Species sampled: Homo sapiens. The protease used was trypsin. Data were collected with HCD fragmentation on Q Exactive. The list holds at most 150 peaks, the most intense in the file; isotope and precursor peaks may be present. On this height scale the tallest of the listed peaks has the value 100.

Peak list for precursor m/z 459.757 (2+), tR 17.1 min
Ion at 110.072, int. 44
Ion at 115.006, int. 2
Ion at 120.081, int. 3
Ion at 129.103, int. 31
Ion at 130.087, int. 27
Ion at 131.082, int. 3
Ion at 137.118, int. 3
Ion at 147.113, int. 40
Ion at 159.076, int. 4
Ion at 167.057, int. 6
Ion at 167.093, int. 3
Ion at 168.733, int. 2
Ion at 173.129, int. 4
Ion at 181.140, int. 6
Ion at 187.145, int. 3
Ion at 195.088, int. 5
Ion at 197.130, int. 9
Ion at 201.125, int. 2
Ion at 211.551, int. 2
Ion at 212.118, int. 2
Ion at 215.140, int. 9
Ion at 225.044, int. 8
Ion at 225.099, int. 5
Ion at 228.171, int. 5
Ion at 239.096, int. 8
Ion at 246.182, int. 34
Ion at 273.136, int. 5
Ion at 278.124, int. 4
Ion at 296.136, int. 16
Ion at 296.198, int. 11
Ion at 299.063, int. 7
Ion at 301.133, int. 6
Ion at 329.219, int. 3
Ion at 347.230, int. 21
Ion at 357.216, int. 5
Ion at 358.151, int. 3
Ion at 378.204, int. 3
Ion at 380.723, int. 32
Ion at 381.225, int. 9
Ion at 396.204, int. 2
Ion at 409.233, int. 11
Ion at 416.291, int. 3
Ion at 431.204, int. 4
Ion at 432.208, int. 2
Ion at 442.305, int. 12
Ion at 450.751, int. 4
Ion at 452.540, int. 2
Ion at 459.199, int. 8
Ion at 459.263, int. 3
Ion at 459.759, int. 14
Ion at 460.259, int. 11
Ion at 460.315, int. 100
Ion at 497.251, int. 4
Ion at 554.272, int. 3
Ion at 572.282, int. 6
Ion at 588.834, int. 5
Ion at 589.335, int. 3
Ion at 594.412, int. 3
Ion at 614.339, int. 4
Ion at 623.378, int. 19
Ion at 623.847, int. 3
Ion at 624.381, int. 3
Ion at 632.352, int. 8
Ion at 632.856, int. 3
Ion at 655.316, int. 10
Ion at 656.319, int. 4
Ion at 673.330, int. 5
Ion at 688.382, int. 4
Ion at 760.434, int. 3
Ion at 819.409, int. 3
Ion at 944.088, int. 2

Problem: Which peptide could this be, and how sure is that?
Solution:
  TGHYLTVK - 99%

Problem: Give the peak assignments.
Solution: 110.072 immonium H | 129.103 y1-H2O | 130.087 y1-NH3 | 131.082 a2 | 147.113 y1 | 159.076 b2 | 167.093 int. GH-CO | 173.129 int. TV-CO | 187.145 int. LT-CO | 195.088 int. GH | 197.130 int. LT-H2O | 201.125 int. TV | 215.140 int. LT | 228.171 y2-H2O | 246.182 y2 | 278.124 b3-H2O | 296.136 b3 | 329.219 y3-H2O | 347.230 y3 | 358.151 int. GHY | 378.204 int. YLT | 380.723 y6++ | 381.225 y6++ iso1 | 409.233 y7++ | 442.305 y4-H2O | 450.751 precursor-H2O++ | 459.759 precursor++ | 460.259 precursor++ iso1 | 554.272 b5-H2O | 572.282 b5 | 623.378 y5 | 624.381 y5 iso1 | 655.316 b6-H2O | 656.319 b6-H2O iso1 | 673.330 b6 | 760.434 y6